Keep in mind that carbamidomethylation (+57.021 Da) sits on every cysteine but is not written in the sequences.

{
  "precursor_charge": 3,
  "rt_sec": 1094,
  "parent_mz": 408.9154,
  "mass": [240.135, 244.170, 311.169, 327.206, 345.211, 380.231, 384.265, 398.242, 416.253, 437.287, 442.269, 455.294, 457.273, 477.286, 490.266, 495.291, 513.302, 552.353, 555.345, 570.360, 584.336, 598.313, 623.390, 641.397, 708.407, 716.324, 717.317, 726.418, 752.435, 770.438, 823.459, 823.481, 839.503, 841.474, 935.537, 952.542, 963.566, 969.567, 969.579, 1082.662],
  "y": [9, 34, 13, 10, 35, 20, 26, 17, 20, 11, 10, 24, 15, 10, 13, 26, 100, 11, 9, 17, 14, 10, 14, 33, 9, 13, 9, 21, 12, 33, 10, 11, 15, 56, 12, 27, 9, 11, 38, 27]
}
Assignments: {"y2 +PK": 244.170, "y3 +T": 345.211, "y4 +A": 416.253, "y5 +P": 513.302, "y6 +K": 641.397, "y7 +E": 770.438, "y8 +A": 841.474, "y9 +K": 969.567, "y10 +L": 1082.662, "b4": 384.265, "b5 +A": 455.294, "b6 +E": 584.336, "y3-H2O": 327.206, "y4-H2O": 398.242, "y5-H2O": 495.291, "y6-H2O": 623.390, "y7-H2O": 752.435, "y8-H2O": 823.459, "y9-NH3": 952.542, "b5-H2O": 437.287, "b10-H2O": 963.566, "internal-KAEK": 457.273}
Potential peptides:
#1 AALKAEKPATPK [99%]
PTMs: none; Molecular formula: C55H97N15O16; Precursor mass error: +0.5 ppm; Explained intensity: 69%; Precursor neutral mass: 1223.724 Da

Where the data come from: The sample was taken from Chryseobacterium nematophagum. Experimental condition: material: culture supernatant (secreted proteins); time: overnight culture; extract: TCA precipitation. The protease here was trypsin. These spectra were measured on timsTOF HT.